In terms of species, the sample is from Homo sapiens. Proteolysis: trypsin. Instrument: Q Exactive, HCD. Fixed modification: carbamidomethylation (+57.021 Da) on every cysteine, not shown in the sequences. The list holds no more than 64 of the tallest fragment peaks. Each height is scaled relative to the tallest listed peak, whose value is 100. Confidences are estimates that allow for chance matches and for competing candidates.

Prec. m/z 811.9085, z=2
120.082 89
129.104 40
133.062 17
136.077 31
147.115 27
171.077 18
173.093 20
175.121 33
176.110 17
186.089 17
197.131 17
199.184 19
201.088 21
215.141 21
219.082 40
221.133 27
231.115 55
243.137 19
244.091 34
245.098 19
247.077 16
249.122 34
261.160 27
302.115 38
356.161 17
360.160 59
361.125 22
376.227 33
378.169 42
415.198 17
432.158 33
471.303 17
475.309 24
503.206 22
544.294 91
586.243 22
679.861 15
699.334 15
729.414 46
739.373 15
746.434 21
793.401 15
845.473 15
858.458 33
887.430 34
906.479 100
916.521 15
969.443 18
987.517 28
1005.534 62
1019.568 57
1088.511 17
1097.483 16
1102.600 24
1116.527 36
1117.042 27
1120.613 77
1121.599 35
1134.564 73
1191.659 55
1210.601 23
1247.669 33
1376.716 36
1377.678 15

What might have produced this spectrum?
DMGGAATICSAIVSAAK
Assignment confidence: near certain

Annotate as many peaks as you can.
129.104: y1-H2O; 147.115: y1; 186.089: int. GGA; 219.082: a2; 247.077: b2; 361.125: b4; 376.227: y4; 432.158: b5; 503.206: b6; 586.243: b7-H2O; 679.861: y15-H2O 2+; 729.414: y8-NH3; 746.434: y8; 906.479: y9; 1019.568: y10; 1102.600: y11-H2O; 1120.613: y11; 1191.659: y12; 1376.716: y15

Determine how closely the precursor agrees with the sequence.
Taking 811.8975 as the calculated m/z, the error equals +13.6 ppm.